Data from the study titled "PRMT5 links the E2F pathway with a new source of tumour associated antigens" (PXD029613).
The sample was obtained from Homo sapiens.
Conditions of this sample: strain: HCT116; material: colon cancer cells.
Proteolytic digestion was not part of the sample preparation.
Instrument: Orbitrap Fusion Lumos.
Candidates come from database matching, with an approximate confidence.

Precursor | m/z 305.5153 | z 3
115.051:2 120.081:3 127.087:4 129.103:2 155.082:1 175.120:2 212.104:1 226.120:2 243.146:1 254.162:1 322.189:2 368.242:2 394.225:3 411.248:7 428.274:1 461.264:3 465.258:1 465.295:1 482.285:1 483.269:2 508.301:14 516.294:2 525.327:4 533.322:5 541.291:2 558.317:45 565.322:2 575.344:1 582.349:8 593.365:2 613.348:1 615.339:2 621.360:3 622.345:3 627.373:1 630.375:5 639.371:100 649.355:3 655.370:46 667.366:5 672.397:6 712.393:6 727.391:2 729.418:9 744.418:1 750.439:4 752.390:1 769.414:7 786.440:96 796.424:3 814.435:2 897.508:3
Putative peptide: KGGPPRRF
Match confidence: 99%
Competing matches: none in contention
Intensity explained: 54%; Bonds covered: 5 of 7; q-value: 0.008; Protein match: SAFB-like transcription modulator (SLTM, Q9NWH9); Location: 1027-1034; Taxon: Homo sapiens; Neutral mass: 913.524 Da; Order not shown by the fragments: P5-R6, R7-F8
Fragment matches:
| m/z | ion |
|---|---|
| 786.440 | y7 |
| 655.370 | y5-NH3 |
| 558.317 | y4-NH3 |
| 729.418 | y6 |
| 769.414 | y7-NH3 |
| 712.393 | y6-NH3 |
| 672.397 | y5 |
| 127.087 | GP-CO internal |
| 461.264 | y3-NH3 |
| 120.081 | Imm-F |
| 115.051 | GG internal |
| 322.189 | y2 |
| 226.120 | b3-NH3 |
| 155.082 | GP internal |
| 575.344 | y4 |
| 254.162 | PR internal |
| 212.104 | GGP internal |
| 243.146 | b3 |